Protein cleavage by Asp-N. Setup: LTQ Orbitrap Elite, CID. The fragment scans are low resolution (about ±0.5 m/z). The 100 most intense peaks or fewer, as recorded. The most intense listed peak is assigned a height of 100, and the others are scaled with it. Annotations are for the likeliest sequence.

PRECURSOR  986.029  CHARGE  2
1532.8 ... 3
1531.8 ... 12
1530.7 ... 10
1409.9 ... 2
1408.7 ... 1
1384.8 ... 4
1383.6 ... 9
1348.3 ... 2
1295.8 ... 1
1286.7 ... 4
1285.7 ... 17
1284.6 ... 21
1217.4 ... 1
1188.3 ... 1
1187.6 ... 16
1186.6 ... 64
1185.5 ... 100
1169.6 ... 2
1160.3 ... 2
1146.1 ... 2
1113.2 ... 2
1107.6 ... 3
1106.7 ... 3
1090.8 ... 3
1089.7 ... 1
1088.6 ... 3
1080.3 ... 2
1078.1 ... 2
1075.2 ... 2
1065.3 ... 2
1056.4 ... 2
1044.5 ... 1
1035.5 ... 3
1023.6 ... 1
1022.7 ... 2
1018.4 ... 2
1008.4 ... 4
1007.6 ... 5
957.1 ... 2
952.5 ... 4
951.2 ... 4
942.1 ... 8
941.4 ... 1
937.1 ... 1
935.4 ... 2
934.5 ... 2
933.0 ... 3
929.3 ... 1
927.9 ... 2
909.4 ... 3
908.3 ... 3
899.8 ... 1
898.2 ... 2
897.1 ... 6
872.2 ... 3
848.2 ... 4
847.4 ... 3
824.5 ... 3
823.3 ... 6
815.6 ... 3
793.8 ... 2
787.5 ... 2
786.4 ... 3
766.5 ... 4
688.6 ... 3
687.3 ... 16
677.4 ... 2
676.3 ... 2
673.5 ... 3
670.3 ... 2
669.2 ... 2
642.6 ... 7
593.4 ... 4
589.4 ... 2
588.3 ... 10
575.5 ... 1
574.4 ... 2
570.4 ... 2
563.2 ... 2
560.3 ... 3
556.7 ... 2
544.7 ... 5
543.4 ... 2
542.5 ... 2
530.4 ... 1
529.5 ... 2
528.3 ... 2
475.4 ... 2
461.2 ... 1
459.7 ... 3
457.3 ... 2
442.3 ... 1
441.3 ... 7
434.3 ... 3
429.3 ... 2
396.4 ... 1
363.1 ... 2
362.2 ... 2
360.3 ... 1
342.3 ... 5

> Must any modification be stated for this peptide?
Yep: carbamidomethylation on C16.

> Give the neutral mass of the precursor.
Result 1970.043 Da; calc: (m/z − 1.00728) × 2.

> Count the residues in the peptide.
16 residues long.

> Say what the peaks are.
823.3 y6, 1088.6 y8 +HQ, 544.7 y8^2+, 1185.5 y9 +P, 593.4 y9^2+, 1284.6 y10 +V, 1383.6 y11 +V, 1530.7 y12 +F, 342.3 b3 +DIL, 441.3 b4 +V, 588.3 b5 +F, 687.3 b6 +V, 786.4 b7 +V, 934.5 y7-NH3, 670.3 b6-NH3, 560.3 a5, 442.3 b4 iso1, 589.4 b5 iso1, 1089.7 y8 iso1, 1186.6 y9 iso1, 1285.7 y10 iso1, 1384.8 y11 iso1

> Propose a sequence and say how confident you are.
DILVFVVPHQFIERVC[Carbamidomethyl] [high]

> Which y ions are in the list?
y6, y8, y9, y10, y11 and y12.

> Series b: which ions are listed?
b3, b4, b5, b6 and b7.

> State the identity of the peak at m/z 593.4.
The annotation at m/z 593.4 is y9^2+, which stands for the last 9 residues (PHQFIERVC), charge 2+.